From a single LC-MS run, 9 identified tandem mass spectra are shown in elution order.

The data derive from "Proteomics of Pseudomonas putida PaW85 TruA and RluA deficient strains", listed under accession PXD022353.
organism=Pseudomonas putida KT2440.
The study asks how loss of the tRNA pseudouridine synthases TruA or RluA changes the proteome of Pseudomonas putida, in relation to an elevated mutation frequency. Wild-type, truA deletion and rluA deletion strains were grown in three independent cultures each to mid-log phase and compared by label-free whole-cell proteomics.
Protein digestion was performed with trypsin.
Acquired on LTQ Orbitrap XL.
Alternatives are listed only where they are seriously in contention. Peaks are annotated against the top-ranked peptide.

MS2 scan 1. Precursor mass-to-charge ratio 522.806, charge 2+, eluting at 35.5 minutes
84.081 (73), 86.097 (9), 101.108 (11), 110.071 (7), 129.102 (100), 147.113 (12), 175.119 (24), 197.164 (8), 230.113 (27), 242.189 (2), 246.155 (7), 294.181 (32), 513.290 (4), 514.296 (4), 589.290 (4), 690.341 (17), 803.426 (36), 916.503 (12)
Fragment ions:
  84.08 imm K-NH3
  86.10 imm L/I
  101.11 a1
  129.10 y1-H2O
  147.11 y1
  242.19 b2
  514.30 precursor-NH3++
  589.29 y5
  690.34 y6
  803.43 y7
  916.50 y8
Top candidate: KLLTADQQK
Confidence: 99%
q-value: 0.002
Precursor neutral mass: 1043.597 Da

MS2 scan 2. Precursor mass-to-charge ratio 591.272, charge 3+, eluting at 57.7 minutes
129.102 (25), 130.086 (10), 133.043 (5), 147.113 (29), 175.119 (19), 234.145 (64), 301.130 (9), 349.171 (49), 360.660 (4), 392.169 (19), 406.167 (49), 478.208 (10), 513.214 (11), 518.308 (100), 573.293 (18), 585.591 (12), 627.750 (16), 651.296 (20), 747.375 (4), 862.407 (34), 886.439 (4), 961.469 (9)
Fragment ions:
  133.04 imm C(cam)
  175.12 y1
  406.17 b7++
  513.21 b9++
  518.31 y4
  585.59 precursor-NH3+++
  627.75 b11++
  651.30 b6
  747.38 y6
  862.41 y7
  961.47 y8
Top candidate: NGGREHC[Carbamidomethyl]VDNDPVFR
Confidence: 90%
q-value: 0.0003
Precursor neutral mass: 1770.794 Da

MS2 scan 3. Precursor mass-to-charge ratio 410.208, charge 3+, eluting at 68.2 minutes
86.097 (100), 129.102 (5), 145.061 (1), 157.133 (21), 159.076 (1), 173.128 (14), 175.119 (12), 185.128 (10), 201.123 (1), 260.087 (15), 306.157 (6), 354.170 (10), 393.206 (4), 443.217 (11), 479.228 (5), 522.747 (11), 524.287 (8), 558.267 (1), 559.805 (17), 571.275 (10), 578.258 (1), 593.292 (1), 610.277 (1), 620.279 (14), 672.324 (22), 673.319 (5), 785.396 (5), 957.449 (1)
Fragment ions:
  86.10 imm L/I
  145.06 int(SG)
  157.13 a2
  159.08 int(AS)
  175.12 y1
  185.13 b2
  260.09 int(SGD)
  306.16 y2
  393.21 y6++
  443.22 y3
  479.23 y8++
  522.75 y9++
  558.27 y10++
  571.28 y4
  672.32 y5
  785.40 y6
  957.45 y8
Top candidate: IASGDLTQHMR
Confidence: 99%
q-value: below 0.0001
Precursor neutral mass: 1227.602 Da

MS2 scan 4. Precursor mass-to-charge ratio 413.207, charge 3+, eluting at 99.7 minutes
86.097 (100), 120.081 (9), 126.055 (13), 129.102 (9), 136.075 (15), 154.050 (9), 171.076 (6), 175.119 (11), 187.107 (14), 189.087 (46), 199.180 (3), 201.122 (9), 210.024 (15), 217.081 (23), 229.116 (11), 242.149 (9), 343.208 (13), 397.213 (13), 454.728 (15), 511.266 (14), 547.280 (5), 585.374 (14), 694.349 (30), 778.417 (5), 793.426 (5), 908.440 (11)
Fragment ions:
  86.10 imm L/I
  120.08 imm F
  129.10 y1-H2O
  189.09 a2
  201.12 int(ID-CO)
  217.08 b2
  229.12 int(ID)
  397.21 y6++
  454.73 y7++
  511.27 y8++
  547.28 y4
  694.35 y5
  793.43 y6
  908.44 y7
Top candidate: SEIDVFDREK
Confidence: 99%
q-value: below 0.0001
Precursor neutral mass: 1236.599 Da

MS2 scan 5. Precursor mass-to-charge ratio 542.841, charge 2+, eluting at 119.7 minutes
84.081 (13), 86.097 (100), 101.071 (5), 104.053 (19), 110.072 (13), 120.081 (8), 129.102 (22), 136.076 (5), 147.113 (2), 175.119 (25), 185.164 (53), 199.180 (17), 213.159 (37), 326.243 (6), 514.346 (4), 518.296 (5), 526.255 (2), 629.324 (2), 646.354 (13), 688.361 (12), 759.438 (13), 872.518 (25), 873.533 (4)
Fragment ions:
  84.08 imm K-NH3
  86.10 imm L/I
  101.07 imm Q
  129.10 y1-H2O
  147.11 y1
  185.16 a2
  213.16 b2
  326.24 b3
  518.30 y5
  629.32 y6-NH3
  646.35 y6
  759.44 y7
  872.52 y8
Top candidate: LVLIQGNLSK
Confidence: 99%
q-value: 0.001
Precursor neutral mass: 1083.667 Da

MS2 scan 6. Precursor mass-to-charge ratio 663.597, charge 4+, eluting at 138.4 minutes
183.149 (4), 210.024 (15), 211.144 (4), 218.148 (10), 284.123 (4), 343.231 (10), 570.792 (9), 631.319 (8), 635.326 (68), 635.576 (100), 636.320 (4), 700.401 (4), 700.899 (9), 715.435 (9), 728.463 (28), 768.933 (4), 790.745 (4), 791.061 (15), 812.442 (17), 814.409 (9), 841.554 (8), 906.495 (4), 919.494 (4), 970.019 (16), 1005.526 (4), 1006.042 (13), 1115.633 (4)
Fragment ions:
  183.15 a2
  211.14 b2
  218.15 y2
  284.12 int(PAD)
  635.33 y24++++
  635.58 y24++++ M+1
  700.40 y12++
  768.93 y13++
  790.75 y22+++
  812.44 y14++
  814.41 y23+++
  919.49 y16++
  970.02 y17++
  1005.53 y18++
Top candidate: LPADGSTATDVSHSTIRDHFVLLAK
Confidence: 90%
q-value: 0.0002
Precursor neutral mass: 2650.359 Da

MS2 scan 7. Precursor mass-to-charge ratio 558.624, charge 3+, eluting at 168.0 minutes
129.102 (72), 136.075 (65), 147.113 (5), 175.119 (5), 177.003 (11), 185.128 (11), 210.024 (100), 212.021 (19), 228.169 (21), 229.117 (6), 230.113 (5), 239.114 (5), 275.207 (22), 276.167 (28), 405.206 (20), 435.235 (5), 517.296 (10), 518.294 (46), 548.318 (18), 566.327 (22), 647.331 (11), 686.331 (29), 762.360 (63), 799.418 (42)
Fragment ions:
  175.12 y1
  228.17 b2
  229.12 int(ID)
  276.17 y2
  405.21 y3
  518.29 y4
  647.33 y5
  686.33 b6
  762.36 y6
  799.42 b7
Top candidate: KVIDDDLLDEIETR
Confidence: 99%
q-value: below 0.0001
Precursor neutral mass: 1672.850 Da

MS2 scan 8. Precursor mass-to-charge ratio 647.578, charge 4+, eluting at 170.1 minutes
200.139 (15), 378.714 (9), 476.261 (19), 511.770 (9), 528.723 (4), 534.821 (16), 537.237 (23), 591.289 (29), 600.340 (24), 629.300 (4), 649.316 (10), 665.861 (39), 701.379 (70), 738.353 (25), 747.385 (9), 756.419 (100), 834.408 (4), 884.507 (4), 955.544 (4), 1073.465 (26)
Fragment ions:
  200.14 int(AK)
  378.71 y7++
  528.72 b10-NH3++
  534.82 y10++
  537.24 b10++
  600.34 y11++
  629.30 b12++
  665.86 y12++
  701.38 y13++
  756.42 y7
  884.51 y8
  955.54 y9
  1073.47 b10
Top candidate: DKTHGDFASNIAMMLAKPAGMKPR
Confidence: 90%
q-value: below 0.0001
Precursor neutral mass: 2586.283 Da

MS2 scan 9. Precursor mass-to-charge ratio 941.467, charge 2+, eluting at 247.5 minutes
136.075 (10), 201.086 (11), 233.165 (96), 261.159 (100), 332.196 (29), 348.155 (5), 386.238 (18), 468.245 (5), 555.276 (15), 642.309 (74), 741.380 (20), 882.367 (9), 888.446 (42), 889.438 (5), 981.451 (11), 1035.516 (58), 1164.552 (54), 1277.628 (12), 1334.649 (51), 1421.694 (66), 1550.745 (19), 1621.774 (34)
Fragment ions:
  201.09 int(AE)
  233.17 a2
  261.16 b2
  332.20 b3
  348.16 int(FAE)
  468.25 y4
  555.28 y5
  642.31 y6
  741.38 y7
  888.45 y8
  1035.52 y9
  1164.55 y10
  1277.63 y11
  1334.65 y12
  1421.69 y13
  1550.75 y14
  1621.77 y15
Top candidate: LFAESGLEFFVSSSFSK
Confidence: 99%
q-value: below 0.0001
Precursor neutral mass: 1880.919 Da